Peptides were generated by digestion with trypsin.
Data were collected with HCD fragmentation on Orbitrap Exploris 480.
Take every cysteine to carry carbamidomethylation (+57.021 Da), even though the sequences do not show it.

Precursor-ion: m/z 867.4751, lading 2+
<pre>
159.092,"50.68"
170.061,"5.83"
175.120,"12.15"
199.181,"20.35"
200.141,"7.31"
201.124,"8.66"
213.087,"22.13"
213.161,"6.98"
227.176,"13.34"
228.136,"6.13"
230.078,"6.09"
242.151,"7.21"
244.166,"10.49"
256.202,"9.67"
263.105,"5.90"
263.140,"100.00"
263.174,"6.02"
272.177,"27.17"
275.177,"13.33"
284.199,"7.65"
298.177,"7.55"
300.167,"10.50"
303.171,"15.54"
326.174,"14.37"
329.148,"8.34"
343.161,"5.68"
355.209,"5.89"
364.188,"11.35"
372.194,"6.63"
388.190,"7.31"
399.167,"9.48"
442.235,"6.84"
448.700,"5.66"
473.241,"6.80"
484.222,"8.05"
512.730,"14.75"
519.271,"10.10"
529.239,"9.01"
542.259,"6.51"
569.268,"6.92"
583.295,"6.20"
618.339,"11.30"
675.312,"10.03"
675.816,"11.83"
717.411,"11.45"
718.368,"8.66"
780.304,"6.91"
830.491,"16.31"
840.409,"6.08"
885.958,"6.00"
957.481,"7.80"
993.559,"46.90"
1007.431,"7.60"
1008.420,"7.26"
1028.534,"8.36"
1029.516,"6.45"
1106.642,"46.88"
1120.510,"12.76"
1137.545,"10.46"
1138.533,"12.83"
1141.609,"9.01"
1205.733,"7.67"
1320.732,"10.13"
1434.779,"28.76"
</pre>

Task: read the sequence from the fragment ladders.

Since the precursor at m/z 867.4751 has charge 2+, its neutral mass is 1732.936 Da.

Starting from water plus a proton (19.018), the y series reads from the C-terminus:
y1 175.120: +156.102 = R
y(n) 519.271: +344.151 = a stretch that the mass alone does not identify
y(n) 618.339: +99.068 = V
y(n) 717.411: +99.072 = V
y(n) 830.491: +113.080 = L/I
y(n) 993.559: +163.068 = Y
y(n) 1106.642: +113.083 = L/I
y(n) 1320.732: +214.090 = a gap (could be D + V, in either order)
y(n) 1434.779: +114.047 = N
The whole peptide (MH+) lies 299.16 above the last y ion, matching a gap (could be L/I + W, in either order)

b ladder, read from the N-terminal end, beginning with a proton (1.007):
b2 300.167: +299.160 = a gap (could be L/I + W, in either order)
b4 529.239: +229.072 = a gap (could be D + N, in either order)

From b 529.239, y 1320.732 and the neutral mass: 115.02 = D
From b 529.239, y 1106.642 and the neutral mass: 99.07 = V

What the steps support is [gap 299.160]NDVLYLVV[gap 344.151]R; they leave the rest open. L = Leu or Ile.

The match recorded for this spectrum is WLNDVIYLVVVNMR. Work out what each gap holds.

299.160 = WL (calculated 299.163)
344.151 = VNM (calculated 344.152)
The peptide's calculated mass is 1732.933 Da.

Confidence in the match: almost certain
Fragment matches:
159.092  imm. W
175.120  y1+
272.177  a2+
300.167  b2+
329.148  internal NDV
343.161  internal LND
519.271  y4+
529.239  b4+
618.339  y5+
717.411  y6+
830.491  y7+
993.559  y8+
1106.642  y9+
1320.732  y11+
1434.779  y12+